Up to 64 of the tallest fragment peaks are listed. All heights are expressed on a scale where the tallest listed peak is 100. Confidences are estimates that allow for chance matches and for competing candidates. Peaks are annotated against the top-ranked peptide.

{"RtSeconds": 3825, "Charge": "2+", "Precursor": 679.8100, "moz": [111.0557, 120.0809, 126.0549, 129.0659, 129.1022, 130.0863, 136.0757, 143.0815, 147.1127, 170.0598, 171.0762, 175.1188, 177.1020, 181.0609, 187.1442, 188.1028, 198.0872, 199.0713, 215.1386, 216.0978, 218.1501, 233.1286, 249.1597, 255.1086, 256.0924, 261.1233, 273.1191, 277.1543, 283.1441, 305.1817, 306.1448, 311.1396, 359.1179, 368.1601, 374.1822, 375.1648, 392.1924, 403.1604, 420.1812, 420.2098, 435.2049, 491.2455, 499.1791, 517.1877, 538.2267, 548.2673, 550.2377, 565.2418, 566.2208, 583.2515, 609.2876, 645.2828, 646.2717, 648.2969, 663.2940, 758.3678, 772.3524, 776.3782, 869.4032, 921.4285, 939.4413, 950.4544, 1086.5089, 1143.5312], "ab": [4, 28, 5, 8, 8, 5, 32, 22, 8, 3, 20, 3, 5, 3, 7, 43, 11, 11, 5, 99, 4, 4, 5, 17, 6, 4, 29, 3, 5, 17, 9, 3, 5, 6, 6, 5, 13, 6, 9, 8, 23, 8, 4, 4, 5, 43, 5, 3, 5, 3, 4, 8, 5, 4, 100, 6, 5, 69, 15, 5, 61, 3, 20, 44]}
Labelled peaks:
- imm. F, 120.08
- int. GA, 129.07
- y1-H2O, 129.10
- y1-NH3, 130.09
- imm. Y, 136.08
- y1, 147.11
- a2, 188.10
- b2-H2O, 198.09
- b2-NH3, 199.07
- b2, 216.10
- y2, 218.15
- int. YL-CO, 249.16
- b3-H2O, 255.11
- b3-NH3, 256.09
- b3, 273.12
- int. YL, 277.15
- int. FY-CO, 283.14
- y3, 305.18
- int. TGF, 306.14
- int. FY, 311.14
- int. N(+0.98)GAD, 359.12
- int. GFY, 368.16
- b4-NH3, 403.16
- y4, 420.21
- y5, 491.25
- y6, 548.27
- b5-H2O, 565.24
- b5-NH3, 566.22
- b5, 583.25
- y7-H2O, 645.28
- y7-NH3, 646.27
- y7, 663.29
- y8-H2O, 758.37
- y8, 776.38
- y9, 939.44
- y10, 1086.51
- y11, 1143.53
Top candidate: NTGFYLN(+0.98)GADSAK
Confidence: 90%
Mods: deamidation on N7
Calculated monoisotopic mass: 1357.6150 Da
Share of listed intensity explained: 79%
Cleavages seen: 11 of 12
Taxon: Homo sapiens
Measured neutral mass: 1357.605 Da
Residues whose order the peaks leave open: N1-T2

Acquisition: Sample species: Homo sapiens. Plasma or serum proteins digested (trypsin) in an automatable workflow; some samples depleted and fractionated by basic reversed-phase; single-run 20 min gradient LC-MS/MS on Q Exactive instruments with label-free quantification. Experimental condition: extract: depleted plasma, basic reversed-phase peptide fraction; fraction: 5. Peptide fragmentation: HCD.